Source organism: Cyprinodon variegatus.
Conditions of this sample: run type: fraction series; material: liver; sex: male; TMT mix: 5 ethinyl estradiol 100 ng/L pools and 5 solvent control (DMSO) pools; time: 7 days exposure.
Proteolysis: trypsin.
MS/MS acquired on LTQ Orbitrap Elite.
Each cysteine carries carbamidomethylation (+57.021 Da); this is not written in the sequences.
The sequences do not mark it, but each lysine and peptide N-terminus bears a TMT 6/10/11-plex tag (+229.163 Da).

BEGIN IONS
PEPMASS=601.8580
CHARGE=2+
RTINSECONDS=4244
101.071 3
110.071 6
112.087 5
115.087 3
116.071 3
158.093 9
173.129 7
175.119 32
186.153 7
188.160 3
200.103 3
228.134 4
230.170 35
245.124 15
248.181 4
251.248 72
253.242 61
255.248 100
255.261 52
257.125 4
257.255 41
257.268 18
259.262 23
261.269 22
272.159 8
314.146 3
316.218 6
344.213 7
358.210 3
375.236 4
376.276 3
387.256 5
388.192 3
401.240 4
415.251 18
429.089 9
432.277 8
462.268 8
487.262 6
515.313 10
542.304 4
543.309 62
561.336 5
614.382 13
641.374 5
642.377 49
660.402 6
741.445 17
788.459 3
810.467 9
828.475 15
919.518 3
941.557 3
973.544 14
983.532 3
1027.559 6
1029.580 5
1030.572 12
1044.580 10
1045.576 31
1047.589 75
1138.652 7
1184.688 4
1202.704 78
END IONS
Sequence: GGAQVVSLSR (0.99)
Elemental formula: C48[13C]4H92N15[15N]O16 | Calculated monoisotopic mass: 1201.6982 Da | Explained intensity: 40% | Cleavages seen: 8 of 9 | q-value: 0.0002 | Species: Cyprinodon variegatus
Assignments: 1202.70 precursor, 543.31 b4, 642.38 b5, 230.17 tag ion, 175.12 y1, 415.25 b3, 741.45 b6, 245.12 y2-NH3, 828.48 b7, 614.38 a5, 515.31 a4, 158.09 y1-NH3, 810.47 b7-H2O, 462.27 y4, 344.21 b2, 660.40 y6, 316.22 a2, 112.09 imm R-NH3, 561.34 y5, 387.26 a3, 375.24 y3, 257.13 internal GAQ, 101.07 imm Q, 358.21 y3-NH3, 788.46 y7, 941.56 b8